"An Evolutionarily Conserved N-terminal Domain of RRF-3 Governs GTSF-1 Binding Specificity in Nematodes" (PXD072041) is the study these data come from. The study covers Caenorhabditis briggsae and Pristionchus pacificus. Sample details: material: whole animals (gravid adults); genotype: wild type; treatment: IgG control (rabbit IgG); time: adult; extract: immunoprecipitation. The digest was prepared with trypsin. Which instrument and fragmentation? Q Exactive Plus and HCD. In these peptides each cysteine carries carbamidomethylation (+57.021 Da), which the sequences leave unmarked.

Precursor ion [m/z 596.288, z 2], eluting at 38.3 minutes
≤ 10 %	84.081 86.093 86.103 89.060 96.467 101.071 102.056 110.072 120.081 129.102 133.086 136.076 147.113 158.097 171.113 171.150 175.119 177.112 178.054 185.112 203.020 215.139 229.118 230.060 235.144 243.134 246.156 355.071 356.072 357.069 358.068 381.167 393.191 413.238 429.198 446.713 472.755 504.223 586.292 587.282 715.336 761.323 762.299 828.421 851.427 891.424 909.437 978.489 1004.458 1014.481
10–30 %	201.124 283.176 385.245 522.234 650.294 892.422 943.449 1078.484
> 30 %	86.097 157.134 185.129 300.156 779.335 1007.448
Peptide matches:
1. IADIEQEM[Oxidation]AR, 99%
Calculated monoisotopic mass: 1190.5601 Da; Cleavages seen: 9 of 9; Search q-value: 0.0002; From protein: 50S ribosome-binding GTPase (WBGene00106878, A0A2A6BW85); Position in protein: 285-294; Precursor neutral mass: 1190.561 Da; Order taken from the database: none
Interpreted peaks: 86.097 L/I immonium, 101.071 Q immonium, 102.056 E immonium, 157.134 a2, 175.119 y1, 185.129 b2, 201.124 internal DI-28, 215.139 internal IE-28, 229.118 internal DI, 243.134 internal IE, 246.156 y2, 300.156 b3, 381.167 y6-18^2, 385.245 a4, 393.191 y3, 413.238 b4, 429.198 internal ADIE, 446.713 y7^2, 504.223 y8^2, 522.234 y4, 586.292 y5-64, 587.282 parent-18^2, 650.294 y5, 715.336 y6-64, 761.323 y6-18, 779.335 y6, 828.421 y7-64, 892.422 y7, 943.449 y8-64, 1007.448 y8, 1014.481 y9-64, 1078.484 y9